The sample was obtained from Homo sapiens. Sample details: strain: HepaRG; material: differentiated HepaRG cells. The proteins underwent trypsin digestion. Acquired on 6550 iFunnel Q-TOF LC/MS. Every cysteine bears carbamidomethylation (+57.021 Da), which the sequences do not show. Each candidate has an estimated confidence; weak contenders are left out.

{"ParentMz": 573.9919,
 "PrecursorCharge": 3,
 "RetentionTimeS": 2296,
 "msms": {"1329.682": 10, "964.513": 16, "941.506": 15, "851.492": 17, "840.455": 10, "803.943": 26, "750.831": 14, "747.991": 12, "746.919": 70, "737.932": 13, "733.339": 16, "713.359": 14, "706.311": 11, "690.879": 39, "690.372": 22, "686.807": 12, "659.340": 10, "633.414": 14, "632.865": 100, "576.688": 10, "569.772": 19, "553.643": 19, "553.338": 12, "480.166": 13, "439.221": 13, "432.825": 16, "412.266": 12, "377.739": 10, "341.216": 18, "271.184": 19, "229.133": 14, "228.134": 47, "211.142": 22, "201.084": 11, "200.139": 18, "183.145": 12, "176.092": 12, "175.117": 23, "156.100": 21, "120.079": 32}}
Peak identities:
  840.455 y7
  941.506 y8
  632.865 y11++
  690.372 y12++
  746.919 y13++
  803.943 y14++
  228.134 b2
  341.216 b3
  439.221 b4-NH3
  200.139 a2
  211.142 int(PL)
First choice: LNLDPLITHTLNLDK, very likely
Chemical formula: C77H130N20O24 | Theoretical neutral mass: 1718.9567 Da | From protein: Alcohol dehydrogenase 6 (ADH6, P28332) | Protein positions: 341-355 | Species: Homo sapiens | Observed mass: 1718.954 Da | Stretches of unproven order: P5-I7, H9-K15